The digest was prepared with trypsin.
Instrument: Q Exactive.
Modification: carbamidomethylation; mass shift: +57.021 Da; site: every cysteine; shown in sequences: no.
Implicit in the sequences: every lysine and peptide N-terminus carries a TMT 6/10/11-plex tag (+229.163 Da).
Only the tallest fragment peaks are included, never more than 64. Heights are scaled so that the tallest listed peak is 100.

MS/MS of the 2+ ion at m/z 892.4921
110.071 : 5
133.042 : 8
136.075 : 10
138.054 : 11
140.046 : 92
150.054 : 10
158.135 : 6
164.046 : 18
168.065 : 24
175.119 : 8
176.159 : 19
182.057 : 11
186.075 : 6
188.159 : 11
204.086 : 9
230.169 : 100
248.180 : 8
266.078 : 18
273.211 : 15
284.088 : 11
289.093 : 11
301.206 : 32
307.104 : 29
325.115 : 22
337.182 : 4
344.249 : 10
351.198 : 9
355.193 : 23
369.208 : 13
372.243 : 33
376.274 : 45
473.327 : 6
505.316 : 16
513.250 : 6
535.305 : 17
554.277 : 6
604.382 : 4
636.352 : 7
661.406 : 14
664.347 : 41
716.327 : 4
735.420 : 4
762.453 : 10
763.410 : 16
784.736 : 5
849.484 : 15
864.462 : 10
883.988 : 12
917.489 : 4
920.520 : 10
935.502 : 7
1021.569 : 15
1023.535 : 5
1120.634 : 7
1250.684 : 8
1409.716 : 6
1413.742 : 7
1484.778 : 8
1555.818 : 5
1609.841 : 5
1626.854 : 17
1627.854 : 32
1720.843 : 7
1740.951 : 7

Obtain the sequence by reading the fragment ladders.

Charge 2+ and m/z 892.4921 put the neutral mass of the precursor at 1782.970 Da.

y series, C-terminal residue first, counted from water plus a proton (19.018):
y1 376.274: +357.256 = K(+229.16)
y2 505.316: +129.042 = E
y3 604.382: +99.066 = V
y4 661.406: +57.024 = G
y5 762.453: +101.047 = T
y6 849.484: +87.031 = S
y7 920.520: +71.036 = A
y8 1021.569: +101.049 = T
y9 1120.634: +99.065 = V
What remains between the final y ion and the whole peptide (MH+)? 663.34 = an unread stretch

b ions read from the N-terminal end; the starting point is a proton (1.007):
b1 301.206: +300.199 = A with the terminal +229.16
b2 372.243: +71.037 = A
b3 535.305: +163.062 = Y
b4 664.347: +129.042 = E
b5 763.410: +99.063 = V
b6 864.462: +101.052 = T
b7 935.502: +71.040 = A

The peptide matched here is AAYEVTASTGVEK; its mass is calculated as 1782.977 Da.

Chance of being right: 99%
What each peak is:
| m/z | ion |
|---|---|
| 230.17 | whole tag |
| 376.27 | y(1) |
| 664.35 | b(4) |
| 372.24 | b(2) |
| 301.21 | b(1) |
| 535.31 | b(3) |
| 505.32 | y(2) |
| 763.41 | b(5) |
| 1021.57 | y(8) |
| 849.48 | y(6) |
| 273.21 | a(1) |
| 661.41 | y(4) |
| 136.08 | immonium Y |
| 762.45 | y(5) |
| 920.52 | y(7) |
| 864.46 | b(6) |
| 344.25 | a(2) |
| 636.35 | a(4) |
| 1120.63 | y(9) |
| 935.50 | b(7) |
| 604.38 | y(3) |
| 917.49 | b(7)-H2O |
| 735.42 | a(5) |